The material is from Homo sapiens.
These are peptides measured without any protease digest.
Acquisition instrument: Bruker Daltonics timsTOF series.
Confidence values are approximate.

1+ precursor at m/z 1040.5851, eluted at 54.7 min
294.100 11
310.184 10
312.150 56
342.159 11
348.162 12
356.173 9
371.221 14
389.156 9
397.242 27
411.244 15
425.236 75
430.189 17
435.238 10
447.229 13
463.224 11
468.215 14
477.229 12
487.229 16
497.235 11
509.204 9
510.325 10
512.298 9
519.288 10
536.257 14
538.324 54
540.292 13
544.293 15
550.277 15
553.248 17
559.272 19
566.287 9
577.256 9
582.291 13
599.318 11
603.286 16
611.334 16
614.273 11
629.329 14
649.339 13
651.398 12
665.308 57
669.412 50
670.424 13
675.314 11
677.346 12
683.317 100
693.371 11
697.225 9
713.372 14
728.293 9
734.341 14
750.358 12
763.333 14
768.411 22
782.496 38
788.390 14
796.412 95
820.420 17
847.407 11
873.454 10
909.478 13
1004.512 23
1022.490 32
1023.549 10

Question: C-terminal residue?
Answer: Leucine or isoleucine [L/I].

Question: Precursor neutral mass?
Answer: 1039.578 Da, calculated as (m/z − 1.00728) × 1.

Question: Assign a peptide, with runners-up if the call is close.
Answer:
1. EELPVDIIL	firm, 99%

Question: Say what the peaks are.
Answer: 669.412: y6; 782.496: y7; 683.317: b6; 796.412: b7; 909.478: b8; 651.398: y6-H2O; 550.277: b5-H2O; 665.308: b6-H2O; 768.411: a7; 1023.549: prec-NH3; 312.150: int. PVD; 425.236: int. LPVD; 538.324: int. PVDII; 670.424: y6 M+1